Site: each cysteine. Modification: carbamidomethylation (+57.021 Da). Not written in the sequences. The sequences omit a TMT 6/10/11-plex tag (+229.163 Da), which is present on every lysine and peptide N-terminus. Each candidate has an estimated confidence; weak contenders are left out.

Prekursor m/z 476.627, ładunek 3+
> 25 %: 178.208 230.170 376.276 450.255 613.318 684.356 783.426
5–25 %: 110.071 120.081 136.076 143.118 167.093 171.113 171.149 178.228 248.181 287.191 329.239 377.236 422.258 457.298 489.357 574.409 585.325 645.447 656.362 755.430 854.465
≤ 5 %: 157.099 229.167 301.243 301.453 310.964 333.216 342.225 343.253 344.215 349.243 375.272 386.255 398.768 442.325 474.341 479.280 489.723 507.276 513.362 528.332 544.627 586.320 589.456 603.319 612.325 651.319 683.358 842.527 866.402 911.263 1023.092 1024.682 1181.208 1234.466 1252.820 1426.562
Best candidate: GYYAVAVVK, secure
Modifications: only the fixed ones; Chemical formula: C63[13C]8H112N12[15N]2O16; Bond coverage: 7 of 8; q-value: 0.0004
Matched peaks: y1 (376.276), y3 (574.409), y4 (645.447), b1 (287.191), b2 (450.255), b3 (613.318), b4 (684.356), b5 (783.426), b6 (854.465), a2 (422.258), a3 (585.325), a4 (656.362), a5 (755.430), internal AV-CO (143.118), internal AV (171.113), immonium Y (136.076), cleaved tag (230.170)

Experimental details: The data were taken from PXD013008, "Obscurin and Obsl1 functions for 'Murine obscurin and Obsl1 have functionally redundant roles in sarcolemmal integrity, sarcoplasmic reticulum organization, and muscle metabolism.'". Origin (species): Mus musculus. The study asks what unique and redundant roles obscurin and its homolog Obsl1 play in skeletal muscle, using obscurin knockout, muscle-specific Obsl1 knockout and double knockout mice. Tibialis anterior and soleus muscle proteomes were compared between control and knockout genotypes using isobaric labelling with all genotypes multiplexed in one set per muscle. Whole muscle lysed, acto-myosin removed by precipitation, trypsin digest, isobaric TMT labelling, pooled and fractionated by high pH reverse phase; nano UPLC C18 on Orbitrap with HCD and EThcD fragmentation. Recorded for this sample: run type: fraction series; material: soleus muscle. Digested with trypsin. These are HCD spectra acquired on LTQ Orbitrap Elite.